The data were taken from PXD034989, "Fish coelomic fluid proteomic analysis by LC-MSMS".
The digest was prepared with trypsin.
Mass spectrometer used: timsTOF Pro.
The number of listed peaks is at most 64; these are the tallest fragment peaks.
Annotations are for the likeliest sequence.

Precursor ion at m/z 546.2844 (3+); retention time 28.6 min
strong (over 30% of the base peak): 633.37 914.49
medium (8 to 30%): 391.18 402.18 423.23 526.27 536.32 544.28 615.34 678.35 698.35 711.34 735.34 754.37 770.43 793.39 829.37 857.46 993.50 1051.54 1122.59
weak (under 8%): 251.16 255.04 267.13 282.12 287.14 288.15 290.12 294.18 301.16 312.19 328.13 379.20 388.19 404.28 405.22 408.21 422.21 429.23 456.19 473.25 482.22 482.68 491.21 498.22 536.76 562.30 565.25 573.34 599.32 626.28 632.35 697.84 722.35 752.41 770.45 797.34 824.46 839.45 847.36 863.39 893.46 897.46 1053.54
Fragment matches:
y3: 423.23
y4: 536.32
y5: 633.37
y6: 770.43
y7: 857.46
y7 2+: 429.23
y8: 914.49
y9: 1051.54
y9 2+: 526.27
y10: 1122.59
y12 2+: 698.35
b3: 402.18
y3-H2O: 405.22
y7-H2O: 839.45
y8-NH3: 897.46
internal-HGS: 282.12
internal-PIT-H2O: 294.18
internal-PIT: 312.19
Plausible peptides:
#1 LQC(cam)LAHGSHPITFR (0.99)
Modifications: carbamidomethylation on C3; Precursor error: +0.6 ppm; Matched intensity: 52%; Backbone bonds with an ion: 10 of 13